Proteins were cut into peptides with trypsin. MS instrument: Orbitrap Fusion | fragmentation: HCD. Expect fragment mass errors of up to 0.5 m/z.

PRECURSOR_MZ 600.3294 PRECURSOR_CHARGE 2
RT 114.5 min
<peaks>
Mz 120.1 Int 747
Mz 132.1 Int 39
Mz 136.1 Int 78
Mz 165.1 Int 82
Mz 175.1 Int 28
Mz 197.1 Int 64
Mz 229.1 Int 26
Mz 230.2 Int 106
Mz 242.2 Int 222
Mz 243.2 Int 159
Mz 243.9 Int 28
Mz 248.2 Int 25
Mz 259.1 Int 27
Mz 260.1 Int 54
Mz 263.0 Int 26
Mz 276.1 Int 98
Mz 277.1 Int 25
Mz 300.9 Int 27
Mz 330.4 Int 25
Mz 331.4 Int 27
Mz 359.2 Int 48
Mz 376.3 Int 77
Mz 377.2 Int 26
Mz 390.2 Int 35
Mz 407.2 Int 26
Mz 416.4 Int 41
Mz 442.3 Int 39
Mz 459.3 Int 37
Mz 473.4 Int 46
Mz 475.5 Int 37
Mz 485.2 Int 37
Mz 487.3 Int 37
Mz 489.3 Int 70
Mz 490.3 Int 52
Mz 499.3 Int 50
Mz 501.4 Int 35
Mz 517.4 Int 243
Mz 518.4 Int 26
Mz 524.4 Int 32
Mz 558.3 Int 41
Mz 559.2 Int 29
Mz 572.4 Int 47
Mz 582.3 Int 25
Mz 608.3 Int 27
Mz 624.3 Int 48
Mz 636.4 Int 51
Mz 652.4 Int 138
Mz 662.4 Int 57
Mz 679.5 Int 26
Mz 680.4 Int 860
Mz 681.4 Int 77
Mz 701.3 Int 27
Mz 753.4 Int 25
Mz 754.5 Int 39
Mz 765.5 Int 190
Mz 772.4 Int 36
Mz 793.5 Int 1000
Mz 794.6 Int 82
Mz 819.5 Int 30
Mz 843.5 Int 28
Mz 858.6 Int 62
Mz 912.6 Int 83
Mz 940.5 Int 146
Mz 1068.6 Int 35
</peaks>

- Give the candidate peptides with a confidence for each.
  1. (+229.16)-EGTYLFQL (very high, 99%)

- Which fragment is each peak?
  - 120.1: Imm-F
- 132.1: y1
- 136.1: Imm-Y
- 242.2: y2-H2O
- 260.1: y2
- 359.2: b1
- 390.2: y3-NH3
- 407.2: y3
- 416.4: b2
- 489.3: a3
- 499.3: b3-H2O
- 517.4: b3
- 518.4: b3 13C
- 652.4: a4
- 662.4: b4-H2O
- 680.4: b4
- 681.4: b4 13C
- 765.5: a5
- 793.5: b5
- 794.6: b5 13C
- 912.6: a6
- 940.5: b6
- 1068.6: b7

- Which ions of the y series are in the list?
  y1, y2 and y3.